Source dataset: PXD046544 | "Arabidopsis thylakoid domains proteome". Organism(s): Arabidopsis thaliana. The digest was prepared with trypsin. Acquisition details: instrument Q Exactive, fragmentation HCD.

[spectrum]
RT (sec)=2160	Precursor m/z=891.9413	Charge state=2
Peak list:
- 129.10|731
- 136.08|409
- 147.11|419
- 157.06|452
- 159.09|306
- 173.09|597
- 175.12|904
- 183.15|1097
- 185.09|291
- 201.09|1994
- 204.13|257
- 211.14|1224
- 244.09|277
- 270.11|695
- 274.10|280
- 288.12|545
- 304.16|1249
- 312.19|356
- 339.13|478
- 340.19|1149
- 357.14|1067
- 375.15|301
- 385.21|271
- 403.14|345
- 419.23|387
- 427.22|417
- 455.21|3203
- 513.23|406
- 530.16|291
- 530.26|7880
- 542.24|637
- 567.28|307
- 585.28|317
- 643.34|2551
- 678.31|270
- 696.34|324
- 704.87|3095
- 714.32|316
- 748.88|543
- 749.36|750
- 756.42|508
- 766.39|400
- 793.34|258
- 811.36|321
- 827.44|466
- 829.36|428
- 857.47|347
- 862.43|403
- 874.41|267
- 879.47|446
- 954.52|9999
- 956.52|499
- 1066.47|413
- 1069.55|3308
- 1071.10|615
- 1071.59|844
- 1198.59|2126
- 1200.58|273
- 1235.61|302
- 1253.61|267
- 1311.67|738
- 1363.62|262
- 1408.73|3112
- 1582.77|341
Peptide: AESSPLEDPTLLPEER, very strong, 99%
Modifications: none
Share of listed intensity explained: 79%
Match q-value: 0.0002
Neutral mass: 1781.868 Da
Residues the ladder does not order: A1-E2, P13-E14
Assignments:
954.52 y8
530.26 y4
1069.55 y9
455.21 PLED internal
1408.73 y12
704.87 y12++
643.34 y5
1198.59 y10
201.09 b2
304.16 y2
211.14 PL internal
340.19 PLE internal
183.15 PL-CO internal
357.14 b4-H2O
175.12 y1
1311.67 y11
270.11 b3-H2O
173.09 a2
288.12 b3
756.42 y6
829.36 b8
513.23 y4-NH3
312.19 PTL internal
857.47 y7
585.28 b6
714.32 b7
567.28 b6-H2O
1235.61 b12-H2O
375.15 b4
185.09 SP internal
385.21 SSPL internal